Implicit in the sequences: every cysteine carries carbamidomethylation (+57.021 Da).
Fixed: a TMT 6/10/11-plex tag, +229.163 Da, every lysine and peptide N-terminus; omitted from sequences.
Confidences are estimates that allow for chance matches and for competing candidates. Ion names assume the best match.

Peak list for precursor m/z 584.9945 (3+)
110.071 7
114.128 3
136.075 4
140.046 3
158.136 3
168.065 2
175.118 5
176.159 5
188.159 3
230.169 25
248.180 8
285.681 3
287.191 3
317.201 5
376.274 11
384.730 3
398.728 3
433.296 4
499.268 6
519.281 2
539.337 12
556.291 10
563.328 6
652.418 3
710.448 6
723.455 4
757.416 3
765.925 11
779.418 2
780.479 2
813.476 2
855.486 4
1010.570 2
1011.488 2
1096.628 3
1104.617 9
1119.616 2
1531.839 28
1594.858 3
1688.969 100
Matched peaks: 136.075 (imm. Y) | 230.169 (intact tag) | 285.681 (b(3)++) | 317.201 (b(1)+) | 376.274 (y(1)+) | 398.728 (b(5)++) | 539.337 (y(2)+) | 652.418 (y(3)+) | 723.455 (y(4)+) | 779.418 (b(5)-NH3+) | 1119.616 (y(8)-CH4SO+)
Putative peptide: SPRPESM[+15.9949]AIYK
Estimated probability: 0.90
PTMs: oxidation on M7
Elemental formula: C72[13C]8H131N17[15N]2O22S
Precursor error: -1.7 ppm
Bond coverage: 7 of 10
Protein match: Laminin subunit gamma-1 (NEMVEDRAFT_v1g119462, A7SIF3)
Neutral mass: 1751.962 Da
Order not shown by the fragments: P2-R3, P4-E5, S6-M7

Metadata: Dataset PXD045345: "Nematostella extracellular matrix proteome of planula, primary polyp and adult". The biological material was derived from Nematostella vectensis. Recorded for this sample: material: decellularized mesoglea (extracellular matrix). Proteolysis: trypsin. Which instrument? Q Exactive.